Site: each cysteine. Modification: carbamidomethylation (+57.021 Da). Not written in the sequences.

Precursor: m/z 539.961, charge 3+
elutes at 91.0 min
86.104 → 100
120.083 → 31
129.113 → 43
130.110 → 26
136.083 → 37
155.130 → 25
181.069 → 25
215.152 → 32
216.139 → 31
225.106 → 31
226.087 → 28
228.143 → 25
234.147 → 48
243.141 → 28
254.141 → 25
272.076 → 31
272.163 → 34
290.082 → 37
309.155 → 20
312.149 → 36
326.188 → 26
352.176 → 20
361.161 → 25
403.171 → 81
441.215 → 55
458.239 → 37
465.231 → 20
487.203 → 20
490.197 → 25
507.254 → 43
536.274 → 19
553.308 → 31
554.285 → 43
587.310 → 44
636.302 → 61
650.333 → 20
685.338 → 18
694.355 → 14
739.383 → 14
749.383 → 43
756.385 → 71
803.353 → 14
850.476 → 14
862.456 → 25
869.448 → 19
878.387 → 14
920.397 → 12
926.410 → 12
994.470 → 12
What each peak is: b2 (216.139), y2 (234.147), y4 2+ (254.141), b3-H2O (326.188), b4-NH3 (441.215), b4 (458.239), int. ECIS (490.197), y4 (507.254), b5-H2O (553.308), b5-NH3 (554.285), y5 (636.302), b6 (685.338), b7-NH3 (739.383), y6 (749.383), b7 (756.385), y7 (862.456)
Sequence: KSQNLNALLECISK (prob. 99%)
Chemical formula: C68H120N20O23S | Matched intensity: 39% | Cleavages seen: 8 of 13 | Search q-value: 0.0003 | Species: Helicobacter pylori | Measured neutral mass: 1616.861 Da

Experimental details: Sample conditions: organism: Helicobacter pylori. Protein cleavage by trypsin.